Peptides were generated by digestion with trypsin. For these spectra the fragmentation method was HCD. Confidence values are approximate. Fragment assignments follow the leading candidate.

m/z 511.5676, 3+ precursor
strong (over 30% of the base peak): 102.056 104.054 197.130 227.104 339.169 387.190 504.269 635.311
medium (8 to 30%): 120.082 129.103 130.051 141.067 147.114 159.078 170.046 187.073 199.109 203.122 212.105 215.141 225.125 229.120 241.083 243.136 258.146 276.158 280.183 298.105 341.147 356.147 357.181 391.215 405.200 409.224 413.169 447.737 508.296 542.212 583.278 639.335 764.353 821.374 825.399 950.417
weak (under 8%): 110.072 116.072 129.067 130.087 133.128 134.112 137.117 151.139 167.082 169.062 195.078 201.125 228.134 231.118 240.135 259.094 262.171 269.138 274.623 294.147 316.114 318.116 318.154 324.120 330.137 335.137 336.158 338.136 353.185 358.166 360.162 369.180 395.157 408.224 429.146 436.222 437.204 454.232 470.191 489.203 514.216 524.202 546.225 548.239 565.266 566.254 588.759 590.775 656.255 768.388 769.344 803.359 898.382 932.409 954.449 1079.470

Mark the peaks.
147.114: y1, 276.158: y2, 405.200: y3, 504.269: y4, 635.311: y5, 318.154: y5 2+, 764.353: y6, 821.374: y7, 950.417: y8, 1079.470: y9, 588.759: y10 2+, 243.136: b2, 357.181: b3, 454.232: b4, 583.278: b5, 769.344: b7, 898.382: b8, 129.103: y1-H2O, 130.087: y1-NH3, 258.146: y2-H2O, 387.190: y3-H2O, 803.359: y7-H2O, 932.409: y8-H2O, 225.125: b2-H2O, 339.169: b3-H2O, 436.222: b4-H2O, 437.204: b4-NH3, 565.266: b5-H2O, 566.254: b5-NH3, 102.056: a1, 215.141: a2, 159.078: int EG-CO, 169.062: int EG-H2O, 187.073: int EG, 199.109: int PE-CO, 201.125: int VE-CO, 203.122: int MV-CO, 212.105: int NP, 227.104: int PE, 228.134: int LN, 229.120: int VE, 231.118: int MV, 241.083: int EE-H2O, 259.094: int EE, 298.105: int EEG-H2O, 316.114: int EEG, 318.116: int GEM, 338.136: int PEE-H2O, 341.147: int NPE, 356.147: int PEE, 358.166: int VEE, 360.162: int EMV, 413.169: int PEEG, 470.191: int NPEE, 489.203: int EMVE, 542.212: int PEEGE, 104.054: imm. M

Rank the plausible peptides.
ELNPEEGEMVEEK
Certainty: high, 99%